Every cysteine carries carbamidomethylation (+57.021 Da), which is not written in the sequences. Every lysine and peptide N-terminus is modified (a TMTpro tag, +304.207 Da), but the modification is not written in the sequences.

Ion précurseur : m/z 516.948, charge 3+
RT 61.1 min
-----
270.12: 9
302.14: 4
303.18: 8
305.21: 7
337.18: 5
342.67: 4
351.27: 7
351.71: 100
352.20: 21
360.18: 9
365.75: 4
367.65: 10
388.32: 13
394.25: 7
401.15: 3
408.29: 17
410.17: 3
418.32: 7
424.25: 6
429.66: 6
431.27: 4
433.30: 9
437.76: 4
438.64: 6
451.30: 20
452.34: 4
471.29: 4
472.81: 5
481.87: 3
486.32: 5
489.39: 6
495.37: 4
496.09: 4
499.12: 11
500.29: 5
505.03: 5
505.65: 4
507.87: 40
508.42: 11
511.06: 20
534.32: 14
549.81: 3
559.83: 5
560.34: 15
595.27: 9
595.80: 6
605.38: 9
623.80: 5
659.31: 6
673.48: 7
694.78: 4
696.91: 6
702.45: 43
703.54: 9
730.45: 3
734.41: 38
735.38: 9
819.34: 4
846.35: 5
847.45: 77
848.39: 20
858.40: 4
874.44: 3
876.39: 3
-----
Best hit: LAALGGSDEAGAGR - 90%
Theoretical neutral mass: 1547.8228 Da; Bond coverage: 8 of 13; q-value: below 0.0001; Observed mass: 1547.822 Da; Order not fixed by the main ion series: A3-L4, G6-S7, D8-E9, A12-R14
Ion assignments: y3 303.18 | y4 360.18 | y9++ 410.17 | b1 418.32 | y5 431.27 | b2-H2O 471.29 | b2 489.39 | precursor-H2O+++ 511.06 | y6 or b3 560.34 | b10++ 595.27 | b4 673.48 | a5 702.45 | b5 730.45 | y9 819.34 | b7 874.44 | y10 876.39

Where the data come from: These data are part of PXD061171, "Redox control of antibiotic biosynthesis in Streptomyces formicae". Organism of origin: Streptomyces formicae. The sample: material: whole-cell biomass; medium: SFM agar; time: 5 days growth. enzyme=trypsin. Note that the data were acquired on Orbitrap Eclipse with CID fragmentation. Expect fragment mass errors of up to 0.5 m/z.